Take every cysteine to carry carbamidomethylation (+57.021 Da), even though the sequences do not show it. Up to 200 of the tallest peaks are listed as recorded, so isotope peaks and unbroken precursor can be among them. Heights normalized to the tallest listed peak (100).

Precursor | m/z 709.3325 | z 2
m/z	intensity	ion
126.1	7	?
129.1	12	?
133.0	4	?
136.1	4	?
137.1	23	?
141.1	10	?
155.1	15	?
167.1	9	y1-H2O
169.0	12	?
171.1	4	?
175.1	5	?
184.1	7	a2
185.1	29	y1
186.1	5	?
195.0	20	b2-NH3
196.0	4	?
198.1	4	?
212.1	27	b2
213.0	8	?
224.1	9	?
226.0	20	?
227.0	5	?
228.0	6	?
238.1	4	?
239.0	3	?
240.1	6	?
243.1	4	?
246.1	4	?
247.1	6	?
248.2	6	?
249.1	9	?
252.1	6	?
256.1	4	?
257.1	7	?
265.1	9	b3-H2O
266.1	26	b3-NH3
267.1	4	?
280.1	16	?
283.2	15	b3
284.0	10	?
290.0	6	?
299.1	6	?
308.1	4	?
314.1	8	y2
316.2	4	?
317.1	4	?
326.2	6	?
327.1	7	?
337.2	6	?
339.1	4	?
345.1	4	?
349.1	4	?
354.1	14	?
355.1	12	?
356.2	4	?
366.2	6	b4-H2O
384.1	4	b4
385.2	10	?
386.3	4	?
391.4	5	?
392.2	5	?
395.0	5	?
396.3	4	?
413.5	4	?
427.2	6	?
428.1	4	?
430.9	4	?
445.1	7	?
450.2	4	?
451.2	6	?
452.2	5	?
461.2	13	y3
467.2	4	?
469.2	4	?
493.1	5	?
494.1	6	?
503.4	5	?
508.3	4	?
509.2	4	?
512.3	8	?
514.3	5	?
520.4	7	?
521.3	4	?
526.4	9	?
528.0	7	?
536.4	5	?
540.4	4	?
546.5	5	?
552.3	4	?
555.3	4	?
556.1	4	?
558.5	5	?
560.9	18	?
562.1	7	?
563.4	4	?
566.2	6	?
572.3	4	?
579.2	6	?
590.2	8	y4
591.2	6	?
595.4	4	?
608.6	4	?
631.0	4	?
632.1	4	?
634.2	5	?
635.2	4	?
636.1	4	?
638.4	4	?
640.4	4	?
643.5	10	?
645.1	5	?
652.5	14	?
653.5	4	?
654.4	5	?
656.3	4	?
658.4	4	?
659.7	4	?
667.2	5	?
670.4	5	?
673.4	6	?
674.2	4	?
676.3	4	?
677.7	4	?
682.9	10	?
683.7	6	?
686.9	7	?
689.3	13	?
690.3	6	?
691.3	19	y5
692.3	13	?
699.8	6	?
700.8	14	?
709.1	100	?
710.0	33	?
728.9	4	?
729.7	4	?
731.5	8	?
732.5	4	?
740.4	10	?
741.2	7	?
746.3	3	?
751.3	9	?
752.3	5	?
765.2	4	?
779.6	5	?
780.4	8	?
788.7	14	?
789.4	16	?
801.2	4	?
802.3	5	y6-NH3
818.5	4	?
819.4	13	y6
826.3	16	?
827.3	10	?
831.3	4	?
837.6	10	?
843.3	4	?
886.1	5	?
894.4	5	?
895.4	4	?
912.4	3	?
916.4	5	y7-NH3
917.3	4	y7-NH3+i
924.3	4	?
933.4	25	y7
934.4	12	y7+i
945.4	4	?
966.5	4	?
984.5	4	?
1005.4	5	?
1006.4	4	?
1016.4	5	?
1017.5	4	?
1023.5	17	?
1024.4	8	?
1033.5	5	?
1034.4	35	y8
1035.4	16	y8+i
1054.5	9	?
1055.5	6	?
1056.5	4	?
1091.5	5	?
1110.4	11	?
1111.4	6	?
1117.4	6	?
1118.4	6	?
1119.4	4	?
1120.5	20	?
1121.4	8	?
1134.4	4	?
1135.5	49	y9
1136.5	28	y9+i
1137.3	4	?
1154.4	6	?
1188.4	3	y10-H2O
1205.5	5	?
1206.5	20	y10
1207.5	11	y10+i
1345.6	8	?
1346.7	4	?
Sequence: NPATTNQTEFER(+10) (prob. 99%)
Modified residues: a heavy SILAC label on R12 | Formula: C52[13C]6H90N14[15N]4O23 | Calculated monoisotopic mass: 1416.6509 Da | Intensity explained: 26% | Protein match: Cyclin-dependent kinase 9 (CDK9, P50750) | Species: Homo sapiens | Residues the ladder does not order: N1-P2

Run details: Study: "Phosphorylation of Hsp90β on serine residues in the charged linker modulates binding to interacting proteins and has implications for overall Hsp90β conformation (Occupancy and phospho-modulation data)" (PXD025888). Sample source (organism): Homo sapiens. For these measurements the instrument was Orbitrap Fusion. Fragment m/z values are accurate only to about 0.5.